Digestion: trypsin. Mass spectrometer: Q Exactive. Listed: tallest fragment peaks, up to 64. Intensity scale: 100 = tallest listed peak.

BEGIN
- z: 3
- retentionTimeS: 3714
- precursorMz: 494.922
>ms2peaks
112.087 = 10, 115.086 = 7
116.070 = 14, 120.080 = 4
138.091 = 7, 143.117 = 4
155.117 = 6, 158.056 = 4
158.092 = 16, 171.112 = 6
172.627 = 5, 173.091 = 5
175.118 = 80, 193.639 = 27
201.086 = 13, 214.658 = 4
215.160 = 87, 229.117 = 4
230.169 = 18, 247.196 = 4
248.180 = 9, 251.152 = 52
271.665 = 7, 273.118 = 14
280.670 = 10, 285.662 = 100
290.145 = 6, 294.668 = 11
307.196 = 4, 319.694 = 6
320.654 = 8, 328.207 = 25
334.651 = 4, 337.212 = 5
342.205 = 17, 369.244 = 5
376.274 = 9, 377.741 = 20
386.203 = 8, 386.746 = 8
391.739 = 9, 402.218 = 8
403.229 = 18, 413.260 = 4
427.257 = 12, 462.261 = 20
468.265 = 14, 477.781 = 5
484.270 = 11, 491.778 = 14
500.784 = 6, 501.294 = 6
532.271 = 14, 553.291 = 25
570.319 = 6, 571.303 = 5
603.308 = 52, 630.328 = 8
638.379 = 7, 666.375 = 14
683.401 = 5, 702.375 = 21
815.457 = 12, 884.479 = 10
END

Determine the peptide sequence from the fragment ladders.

Precursor m/z 494.922, charge 3+, neutral mass 1481.744 Da.

y series, C-terminal residue first, counted from water plus a proton (19.018):
y1 175.118: +156.100 = R
y2 290.145: +115.027 = D
y3 403.229: +113.084 = L/I
y4 532.271: +129.042 = E
y5 603.308: +71.037 = A
y6 702.375: +99.067 = V
y7 815.457: +113.082 = L/I
Subtract the last y ion from the whole peptide (MH+): 667.29 = residues left unassigned

These steps get as far as {667.29}LVAELDR, leaving the gaps open. Any L could be I.

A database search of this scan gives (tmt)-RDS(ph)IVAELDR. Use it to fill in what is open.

(tmt)-RDS(ph) accounts for the 667.29 gap (calc. 667.289).
The peptide's calculated mass is 1481.744 Da.

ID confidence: confident, 99%
Fragment annotation: b3-H3PO4(2+) (285.66) | y1 (175.12) | y5 (603.31) | b2(2+) (251.15) | b1(2+) (193.64) | y6 (702.38) | parent-H3PO4(3+) (462.26) | y3 (403.23) | intact tag (230.17) | b4-H3PO4(2+) (342.21) | y1-NH3 (158.09) | b7-H3PO4(2+) (491.78) | y2-NH3 (273.12) | y4 (532.27) | AE internal (201.09) | y7 (815.46) | b6-H3PO4(2+) (427.26) | b2-NH3 (484.27) | y8-H3PO4 (884.48) | imm. R-NH3 (112.09) | b5-H3PO4(2+) (391.74) | y3-NH3 (386.20) | VA internal (171.11) | b2 (501.29) | y2 (290.15) | b3-H3PO4 (570.32) | b4-H3PO4 (683.40) | AE-CO internal (173.09) | LD internal (229.12) | VA-CO internal (143.12) | b3(2+) (334.65)